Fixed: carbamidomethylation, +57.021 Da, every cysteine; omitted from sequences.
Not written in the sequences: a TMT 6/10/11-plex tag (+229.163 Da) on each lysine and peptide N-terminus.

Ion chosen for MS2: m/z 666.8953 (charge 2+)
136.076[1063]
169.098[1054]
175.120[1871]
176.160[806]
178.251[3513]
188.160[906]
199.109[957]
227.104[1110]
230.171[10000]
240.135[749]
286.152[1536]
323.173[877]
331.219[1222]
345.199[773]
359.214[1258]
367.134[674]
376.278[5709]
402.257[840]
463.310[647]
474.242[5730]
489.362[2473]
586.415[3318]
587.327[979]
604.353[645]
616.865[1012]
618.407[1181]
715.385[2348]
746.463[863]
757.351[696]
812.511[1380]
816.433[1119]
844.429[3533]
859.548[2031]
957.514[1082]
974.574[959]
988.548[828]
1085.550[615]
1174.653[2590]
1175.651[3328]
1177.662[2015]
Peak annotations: {"tag ion": 230.171, "a1": 331.219, "b1": 359.214, "y1": 376.278, "b2": 474.242, "y2": 489.362, "b3": 587.327, "y3": 618.407, "b4": 715.385, "y4": 746.463, "a5": 816.433, "b5": 844.429, "y5": 859.548, "b6": 957.514, "y6": 974.574}
Top hit: EDLQELK 0.99
Molecular formula: C53[13C]8H103N11[15N]2O19 | Error: +4.4 ppm | Matched intensity: 54% | Bond coverage: 6 of 6 | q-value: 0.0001 | Precursor neutral mass: 1331.776 Da | Order not shown by the fragments: none

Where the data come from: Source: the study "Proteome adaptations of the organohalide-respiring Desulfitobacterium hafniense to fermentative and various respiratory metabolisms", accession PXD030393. Taxonomy: Desulfitobacterium hafniense DCB-2. The sample: strain: DCB-2; material: cells; extract: OFF-Gel peptide fraction; fraction: 01. The protease used was trypsin. Acquired on Orbitrap Fusion Lumos with HCD.